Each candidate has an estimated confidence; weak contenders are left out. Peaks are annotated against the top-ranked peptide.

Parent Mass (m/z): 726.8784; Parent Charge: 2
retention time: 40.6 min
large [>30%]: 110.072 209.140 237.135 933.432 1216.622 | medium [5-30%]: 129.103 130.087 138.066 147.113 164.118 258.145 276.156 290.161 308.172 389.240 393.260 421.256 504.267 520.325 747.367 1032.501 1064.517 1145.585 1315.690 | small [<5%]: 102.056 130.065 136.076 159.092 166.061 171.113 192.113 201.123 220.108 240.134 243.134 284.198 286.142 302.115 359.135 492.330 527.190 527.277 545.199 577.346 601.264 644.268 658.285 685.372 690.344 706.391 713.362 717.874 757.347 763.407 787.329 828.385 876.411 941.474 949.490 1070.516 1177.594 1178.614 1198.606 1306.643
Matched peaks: 147.113 y1 +K, 276.156 y2 +E, 389.240 y3 +L, 504.267 y4 +D, 690.344 y5 +W, 747.367 y6 +G, 876.411 y7 +E, 933.432 y8 +G, 1032.501 y9 +V, 1145.585 y10 +L, 1216.622 y11 +A, 1315.690 y12 +V, 237.135 b2 +HV, 308.172 b3 +A, 421.256 b4 +L, 520.325 b5 +V, 577.346 b6 +G, 706.391 b7 +E, 763.407 b8 +G, 949.490 b9 +W, 1064.517 b10 +D, 1177.594 b11 +L, 1306.643 b12 +E, 129.103 y1-H2O, 130.087 y1-NH3, 258.145 y2-H2O, 1198.606 y11-H2O, 290.161 b3-H2O, 209.140 a2, 393.260 a4, 492.330 a5, 717.874 p-H2O++, 171.113 VA internal, 243.134 LE internal, 284.198 VAL internal, 286.142 VGE internal, 302.115 WD internal, 359.135 GWD internal, 102.056 imm(E), 110.072 imm(H), 159.092 imm(W), 1178.614 b11 13C
Proposed sequence: HVALVGEGWDLEK
Reliability: 0.99
Alternative assignments: n/a
Molecular formula: C66H101N17O20
Share of listed intensity explained: 92%
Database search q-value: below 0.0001
From protein: Peptidase B (pepB, Q7N231)
Protein's organism: Photorhabdus laumondii
Order not shown by the fragments: none

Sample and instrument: Source organism: Photorhabdus laumondii. Proteolytic enzyme: trypsin. The mass spectrometer was Q Exactive.